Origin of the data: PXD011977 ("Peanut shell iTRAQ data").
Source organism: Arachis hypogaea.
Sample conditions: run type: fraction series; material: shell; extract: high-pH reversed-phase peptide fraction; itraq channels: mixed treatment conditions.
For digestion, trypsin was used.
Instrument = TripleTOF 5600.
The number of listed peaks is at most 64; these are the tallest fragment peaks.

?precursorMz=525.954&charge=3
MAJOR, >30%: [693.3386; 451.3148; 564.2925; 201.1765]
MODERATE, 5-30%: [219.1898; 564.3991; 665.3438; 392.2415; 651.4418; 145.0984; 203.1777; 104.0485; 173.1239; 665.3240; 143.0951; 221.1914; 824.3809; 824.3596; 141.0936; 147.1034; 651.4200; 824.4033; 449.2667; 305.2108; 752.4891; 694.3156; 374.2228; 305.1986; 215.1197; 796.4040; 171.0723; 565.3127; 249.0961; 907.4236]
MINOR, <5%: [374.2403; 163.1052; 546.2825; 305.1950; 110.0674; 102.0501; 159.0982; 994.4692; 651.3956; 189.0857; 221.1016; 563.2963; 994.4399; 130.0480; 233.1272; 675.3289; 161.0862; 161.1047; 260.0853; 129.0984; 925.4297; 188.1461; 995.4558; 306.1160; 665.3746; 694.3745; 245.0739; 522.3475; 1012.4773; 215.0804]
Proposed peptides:
  (+304.21)-SGDEMTSLK(+304.21) - firm
Formula: C52[13C]14H114N16[15N]2O23S; Monoisotopic mass: 1574.8435 Da; Matched intensity: 54%; Cleavages seen: 8 of 8; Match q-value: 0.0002; Observed mass: 1574.840 Da; Order taken from the database: none
Assigned peaks: internal TS at 189.0857 | tag ion at 305.2108 | b1 at 392.2415 | b2 at 449.2667 | y1 at 451.3148 | b3-18 at 546.2825 | b3 at 564.2925 | y2 at 564.3991 | y3 at 651.4418 | a4 at 665.3438 | b4-18 at 675.3289 | b4 at 693.3386 | y4 at 752.4891 | b5 at 824.3809 | b6-18 at 907.4236 | b6 at 925.4297 | b7-18 at 994.4399